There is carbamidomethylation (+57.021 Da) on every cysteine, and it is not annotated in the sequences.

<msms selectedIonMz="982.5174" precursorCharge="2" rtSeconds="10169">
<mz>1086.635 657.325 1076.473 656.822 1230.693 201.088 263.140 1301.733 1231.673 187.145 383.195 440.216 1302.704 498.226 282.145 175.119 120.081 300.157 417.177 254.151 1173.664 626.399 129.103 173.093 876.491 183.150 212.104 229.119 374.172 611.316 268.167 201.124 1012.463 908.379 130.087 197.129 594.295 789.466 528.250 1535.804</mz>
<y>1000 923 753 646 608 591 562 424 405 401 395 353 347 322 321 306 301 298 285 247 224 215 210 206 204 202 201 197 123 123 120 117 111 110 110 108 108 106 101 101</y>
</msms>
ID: EAVESFAGSPLSYRPVAIA
Assignment confidence: high
PTMs: none; Precursor mass error: +7.7 ppm; Backbone bonds with an ion: 10 of 18; From protein: Pyruvate kinase PKLR (PKLR, P30613); Neutral mass: 1963.020 Da; Residues whose order the peaks leave open: E1-A2, S5-F6, P10-L11, R14-A19
Fragment ions: 120.081 [imm F] | 173.093 [a2] | 201.088 [b2] | 268.167 [PVA internal] | 282.145 [b3-H2O] | 300.157 [b3] | 498.226 [b5-H2O] | 626.399 [y6] | 789.466 [y7] | 876.491 [y8] | 1086.635 [y10] | 1173.664 [y11] | 1230.693 [y12] | 1301.733 [y13] | 1535.804 [y15]

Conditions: Sample from Homo sapiens. Sample conditions: method: Q Exactive, LC-MS/MS. Fragmentation | HCD.